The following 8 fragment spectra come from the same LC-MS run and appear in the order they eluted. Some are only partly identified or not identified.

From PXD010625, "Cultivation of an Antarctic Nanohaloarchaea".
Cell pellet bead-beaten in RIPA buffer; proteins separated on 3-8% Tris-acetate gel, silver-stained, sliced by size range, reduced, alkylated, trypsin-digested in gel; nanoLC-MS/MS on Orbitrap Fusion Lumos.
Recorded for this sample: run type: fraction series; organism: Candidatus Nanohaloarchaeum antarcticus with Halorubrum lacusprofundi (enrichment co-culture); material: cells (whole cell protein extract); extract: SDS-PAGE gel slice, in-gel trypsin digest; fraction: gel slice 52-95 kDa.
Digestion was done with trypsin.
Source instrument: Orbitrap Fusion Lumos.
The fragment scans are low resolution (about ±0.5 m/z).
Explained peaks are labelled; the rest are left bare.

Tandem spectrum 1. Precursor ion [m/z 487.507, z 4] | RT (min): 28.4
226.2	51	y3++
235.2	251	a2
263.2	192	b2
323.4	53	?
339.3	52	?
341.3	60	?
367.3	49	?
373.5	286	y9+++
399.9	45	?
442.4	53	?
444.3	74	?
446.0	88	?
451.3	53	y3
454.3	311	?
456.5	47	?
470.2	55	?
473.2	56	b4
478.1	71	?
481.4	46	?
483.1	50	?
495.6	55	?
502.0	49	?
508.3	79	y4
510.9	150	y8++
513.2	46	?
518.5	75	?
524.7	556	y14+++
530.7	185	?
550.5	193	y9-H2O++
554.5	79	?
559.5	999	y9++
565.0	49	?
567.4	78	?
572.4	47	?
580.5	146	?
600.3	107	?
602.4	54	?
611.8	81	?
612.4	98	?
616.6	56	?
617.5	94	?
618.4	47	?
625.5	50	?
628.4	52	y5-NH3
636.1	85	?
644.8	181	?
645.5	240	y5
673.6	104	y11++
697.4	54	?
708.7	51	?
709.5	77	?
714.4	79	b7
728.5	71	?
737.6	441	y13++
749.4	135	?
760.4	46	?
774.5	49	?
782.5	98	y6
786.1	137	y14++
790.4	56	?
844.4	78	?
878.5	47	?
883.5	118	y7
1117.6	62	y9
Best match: YVLPGAIDPHTHHGIYR picked at isotope +1
Match confidence: confident, 99%

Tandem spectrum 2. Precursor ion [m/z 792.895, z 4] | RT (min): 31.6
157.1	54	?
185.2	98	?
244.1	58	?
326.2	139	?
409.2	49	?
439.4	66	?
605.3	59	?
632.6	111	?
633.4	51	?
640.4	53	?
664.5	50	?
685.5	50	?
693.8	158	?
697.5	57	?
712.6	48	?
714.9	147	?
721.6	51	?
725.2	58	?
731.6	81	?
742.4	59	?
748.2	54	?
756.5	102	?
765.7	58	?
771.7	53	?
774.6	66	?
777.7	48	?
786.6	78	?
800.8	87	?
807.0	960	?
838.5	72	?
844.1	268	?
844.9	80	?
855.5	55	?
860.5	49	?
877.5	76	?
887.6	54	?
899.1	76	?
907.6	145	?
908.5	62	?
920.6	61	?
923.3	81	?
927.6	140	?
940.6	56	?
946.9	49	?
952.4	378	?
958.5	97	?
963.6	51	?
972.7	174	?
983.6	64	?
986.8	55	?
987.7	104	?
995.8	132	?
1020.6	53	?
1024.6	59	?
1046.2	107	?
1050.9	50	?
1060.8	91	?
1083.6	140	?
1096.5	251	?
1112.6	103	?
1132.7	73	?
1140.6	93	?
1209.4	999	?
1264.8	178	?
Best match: unidentified

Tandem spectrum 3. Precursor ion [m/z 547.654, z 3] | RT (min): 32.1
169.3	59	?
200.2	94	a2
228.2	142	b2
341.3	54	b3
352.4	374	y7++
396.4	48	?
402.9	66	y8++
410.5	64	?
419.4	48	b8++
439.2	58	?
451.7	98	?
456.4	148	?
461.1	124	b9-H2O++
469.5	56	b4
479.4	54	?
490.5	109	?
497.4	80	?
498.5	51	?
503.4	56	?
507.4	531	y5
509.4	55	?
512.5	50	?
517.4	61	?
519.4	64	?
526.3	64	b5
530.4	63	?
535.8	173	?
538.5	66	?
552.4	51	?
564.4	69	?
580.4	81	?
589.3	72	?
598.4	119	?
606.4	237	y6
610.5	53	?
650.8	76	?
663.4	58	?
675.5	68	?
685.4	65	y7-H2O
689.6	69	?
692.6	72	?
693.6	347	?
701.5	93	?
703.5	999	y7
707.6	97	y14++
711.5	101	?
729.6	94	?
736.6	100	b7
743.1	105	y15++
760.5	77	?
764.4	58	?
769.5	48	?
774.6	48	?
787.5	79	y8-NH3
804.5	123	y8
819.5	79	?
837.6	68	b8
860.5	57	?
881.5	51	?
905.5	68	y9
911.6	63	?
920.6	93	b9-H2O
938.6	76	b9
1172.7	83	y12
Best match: [+57.0215]-VAIKGPLTTPVGAGFR
Match confidence: fairly confident, 85%

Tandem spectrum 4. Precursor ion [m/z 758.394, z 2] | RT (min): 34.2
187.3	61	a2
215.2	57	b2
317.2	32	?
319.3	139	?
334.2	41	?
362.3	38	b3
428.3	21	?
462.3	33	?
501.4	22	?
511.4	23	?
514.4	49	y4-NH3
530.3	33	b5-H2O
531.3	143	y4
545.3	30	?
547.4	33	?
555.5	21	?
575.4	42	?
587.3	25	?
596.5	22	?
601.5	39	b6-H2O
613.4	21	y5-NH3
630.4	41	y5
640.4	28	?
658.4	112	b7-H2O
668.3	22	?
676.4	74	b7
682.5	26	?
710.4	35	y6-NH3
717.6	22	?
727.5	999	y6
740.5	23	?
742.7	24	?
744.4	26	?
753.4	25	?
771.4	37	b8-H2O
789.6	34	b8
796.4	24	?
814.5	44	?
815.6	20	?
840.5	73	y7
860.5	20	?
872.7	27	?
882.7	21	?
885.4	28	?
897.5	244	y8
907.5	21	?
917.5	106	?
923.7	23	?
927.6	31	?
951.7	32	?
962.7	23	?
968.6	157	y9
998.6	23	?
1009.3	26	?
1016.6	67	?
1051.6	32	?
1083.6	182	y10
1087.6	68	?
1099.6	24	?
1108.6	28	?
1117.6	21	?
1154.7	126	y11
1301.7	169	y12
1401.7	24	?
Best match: TIFADAGIPVPD[+57.0215]SR
Match confidence: doubtful, 35%

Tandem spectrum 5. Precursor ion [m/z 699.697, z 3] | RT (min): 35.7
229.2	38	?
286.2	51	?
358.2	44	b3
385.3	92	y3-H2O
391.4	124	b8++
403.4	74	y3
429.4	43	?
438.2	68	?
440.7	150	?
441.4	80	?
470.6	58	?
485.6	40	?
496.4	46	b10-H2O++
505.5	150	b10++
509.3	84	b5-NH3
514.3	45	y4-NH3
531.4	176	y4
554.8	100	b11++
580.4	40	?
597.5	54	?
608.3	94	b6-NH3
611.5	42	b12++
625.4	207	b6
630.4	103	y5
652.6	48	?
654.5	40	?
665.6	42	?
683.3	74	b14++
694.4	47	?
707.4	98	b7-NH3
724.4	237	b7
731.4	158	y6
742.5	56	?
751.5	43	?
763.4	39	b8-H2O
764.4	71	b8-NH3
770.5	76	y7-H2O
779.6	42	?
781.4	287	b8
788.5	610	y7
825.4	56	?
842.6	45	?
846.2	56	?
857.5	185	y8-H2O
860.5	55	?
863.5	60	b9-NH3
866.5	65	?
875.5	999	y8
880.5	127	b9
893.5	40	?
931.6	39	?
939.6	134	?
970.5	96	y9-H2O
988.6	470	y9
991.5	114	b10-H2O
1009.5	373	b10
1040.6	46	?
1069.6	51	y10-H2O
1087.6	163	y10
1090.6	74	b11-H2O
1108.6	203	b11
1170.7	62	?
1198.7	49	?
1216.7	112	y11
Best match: QNDPAVVGVEVISGTVQNNR picked at isotope +1
Match confidence: confident, 99%

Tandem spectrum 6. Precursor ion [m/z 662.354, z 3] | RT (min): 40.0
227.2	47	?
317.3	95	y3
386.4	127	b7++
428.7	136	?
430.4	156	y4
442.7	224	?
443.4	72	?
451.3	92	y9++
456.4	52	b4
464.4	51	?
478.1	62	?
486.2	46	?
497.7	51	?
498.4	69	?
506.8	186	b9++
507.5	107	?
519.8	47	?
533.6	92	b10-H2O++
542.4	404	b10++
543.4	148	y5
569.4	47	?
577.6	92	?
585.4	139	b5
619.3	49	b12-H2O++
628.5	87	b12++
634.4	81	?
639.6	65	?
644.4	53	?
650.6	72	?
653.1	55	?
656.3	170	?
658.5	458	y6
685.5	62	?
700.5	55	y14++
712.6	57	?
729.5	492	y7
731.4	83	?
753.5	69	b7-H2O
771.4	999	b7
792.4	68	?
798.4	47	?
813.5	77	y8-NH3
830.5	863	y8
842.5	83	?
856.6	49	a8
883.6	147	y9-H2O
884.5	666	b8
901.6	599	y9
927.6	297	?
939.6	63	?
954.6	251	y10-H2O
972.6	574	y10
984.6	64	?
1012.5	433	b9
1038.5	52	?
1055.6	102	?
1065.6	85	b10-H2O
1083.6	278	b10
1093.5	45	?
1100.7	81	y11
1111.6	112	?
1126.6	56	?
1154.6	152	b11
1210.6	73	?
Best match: ADRLEADLQAATADLLAAR picked at isotope +1
Match confidence: confident, 99%

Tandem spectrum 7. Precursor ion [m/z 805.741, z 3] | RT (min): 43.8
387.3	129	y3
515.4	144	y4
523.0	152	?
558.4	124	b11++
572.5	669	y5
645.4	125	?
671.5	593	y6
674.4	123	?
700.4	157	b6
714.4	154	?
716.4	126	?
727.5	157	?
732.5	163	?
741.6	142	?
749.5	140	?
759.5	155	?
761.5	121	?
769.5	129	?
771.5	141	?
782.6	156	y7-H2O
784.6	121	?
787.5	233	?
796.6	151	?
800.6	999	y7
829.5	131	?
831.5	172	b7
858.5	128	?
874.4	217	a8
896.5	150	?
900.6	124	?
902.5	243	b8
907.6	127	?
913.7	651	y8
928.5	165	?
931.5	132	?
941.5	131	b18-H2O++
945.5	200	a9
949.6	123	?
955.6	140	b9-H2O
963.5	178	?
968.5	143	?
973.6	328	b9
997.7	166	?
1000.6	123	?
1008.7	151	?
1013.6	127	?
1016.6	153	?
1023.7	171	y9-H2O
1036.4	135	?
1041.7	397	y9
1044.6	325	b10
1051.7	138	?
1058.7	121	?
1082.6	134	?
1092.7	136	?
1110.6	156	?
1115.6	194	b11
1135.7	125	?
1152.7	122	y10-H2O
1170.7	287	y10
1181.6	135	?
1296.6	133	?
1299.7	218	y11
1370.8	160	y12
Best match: VALWDDMAAAAEEQLEVGQVLR picked at isotope +1
Match confidence: confident, 99%

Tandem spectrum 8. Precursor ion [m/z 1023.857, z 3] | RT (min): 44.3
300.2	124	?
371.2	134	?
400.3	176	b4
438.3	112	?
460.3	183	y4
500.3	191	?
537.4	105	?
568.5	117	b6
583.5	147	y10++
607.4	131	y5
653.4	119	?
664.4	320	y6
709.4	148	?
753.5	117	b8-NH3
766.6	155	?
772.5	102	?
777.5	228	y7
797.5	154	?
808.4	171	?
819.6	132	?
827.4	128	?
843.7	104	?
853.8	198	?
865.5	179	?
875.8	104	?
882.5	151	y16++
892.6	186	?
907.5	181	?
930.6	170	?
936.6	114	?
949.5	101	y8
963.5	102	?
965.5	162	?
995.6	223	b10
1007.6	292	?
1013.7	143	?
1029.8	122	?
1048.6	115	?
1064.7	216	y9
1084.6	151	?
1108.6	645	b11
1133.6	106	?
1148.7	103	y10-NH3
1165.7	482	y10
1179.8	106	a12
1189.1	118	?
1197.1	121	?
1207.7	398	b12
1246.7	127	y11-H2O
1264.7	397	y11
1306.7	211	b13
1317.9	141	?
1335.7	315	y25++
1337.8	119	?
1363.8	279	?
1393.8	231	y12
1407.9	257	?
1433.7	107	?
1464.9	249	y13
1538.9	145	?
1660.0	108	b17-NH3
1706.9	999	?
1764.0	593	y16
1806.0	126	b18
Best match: AVQTPASDPQLVVPAMAEVTDD[+57.0215]LGFAITR
Match confidence: doubtful, 30%
Runners-up: AVQTPASDPQLVVPAMAEVTD[+57.0215]DLGFAITR (doubtful, 25%); AVQTPASD[+57.0215]PQLVVPAMAEVTDDLGFAITR (doubtful, 10%)
Localization is not certain.